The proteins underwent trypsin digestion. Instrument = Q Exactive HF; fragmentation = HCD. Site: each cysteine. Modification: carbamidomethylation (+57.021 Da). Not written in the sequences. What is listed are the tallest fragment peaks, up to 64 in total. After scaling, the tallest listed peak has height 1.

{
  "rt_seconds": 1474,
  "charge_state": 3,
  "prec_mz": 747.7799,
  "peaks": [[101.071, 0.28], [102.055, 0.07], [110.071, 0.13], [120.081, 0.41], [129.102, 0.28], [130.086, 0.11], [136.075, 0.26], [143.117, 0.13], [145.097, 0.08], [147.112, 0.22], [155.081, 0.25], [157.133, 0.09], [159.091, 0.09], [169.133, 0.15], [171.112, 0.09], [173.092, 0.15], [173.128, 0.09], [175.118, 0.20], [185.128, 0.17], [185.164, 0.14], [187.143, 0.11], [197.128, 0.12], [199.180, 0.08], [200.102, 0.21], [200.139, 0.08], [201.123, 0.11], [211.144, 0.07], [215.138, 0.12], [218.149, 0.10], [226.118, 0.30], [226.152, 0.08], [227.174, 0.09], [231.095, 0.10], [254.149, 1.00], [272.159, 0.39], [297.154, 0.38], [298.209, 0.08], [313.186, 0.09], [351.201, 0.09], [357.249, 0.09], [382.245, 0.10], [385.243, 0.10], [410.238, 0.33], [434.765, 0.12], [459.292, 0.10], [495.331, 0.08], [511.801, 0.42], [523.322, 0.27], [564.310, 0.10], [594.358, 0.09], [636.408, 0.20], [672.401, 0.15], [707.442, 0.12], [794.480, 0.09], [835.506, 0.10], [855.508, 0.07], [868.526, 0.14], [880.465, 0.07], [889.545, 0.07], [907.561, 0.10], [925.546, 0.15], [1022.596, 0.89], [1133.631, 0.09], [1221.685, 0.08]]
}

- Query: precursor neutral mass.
  In daltons, 2240.318, from (m/z − 1.00728) × 3.

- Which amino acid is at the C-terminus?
  K (lysine).

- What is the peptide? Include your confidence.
  ATVIPQALLLAQPGPVNVAGLAK
Probability: 0.99

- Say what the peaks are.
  {"147.11": "y1", "218.15": "y2", "459.29": "y5", "672.40": "y7", "868.53": "y9", "434.77": "y9^2+", "925.55": "y10", "1022.60": "y11", "511.80": "y11^2+", "1221.69": "y13", "173.09": "b2", "272.16": "b3", "385.24": "b4", "794.48": "b8", "907.56": "b9", "129.10": "y1-H2O", "130.09": "y1-NH3", "200.14": "y2-H2O", "201.12": "y2-NH3", "1133.63": "y12-NH3", "155.08": "b2-H2O", "254.15": "b3-H2O", "889.55": "b9-H2O", "145.10": "a2", "357.25": "a4", "143.12": "VA-CO internal", "157.13": "AL-CO internal", "169.13": "PV-CO internal", "171.11": "VA internal", "185.13": "AL internal", "197.13": "PV internal", "199.18": "LL-CO internal", "200.10": "QA internal", "211.14": "IP internal", "226.12": "PQ internal", "227.17": "LL internal", "297.15": "PQA internal", "298.21": "ALL internal", "313.19": "QAL internal", "351.20": "PGPV internal", "410.24": "IPQA internal", "523.32": "PQALL internal", "564.31": "PGPVNV internal", "636.41": "PQALLL internal", "101.07": "Imm-Q"}

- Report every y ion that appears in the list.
  y1, y2, y5, y7, y9, y10, y11 and y13.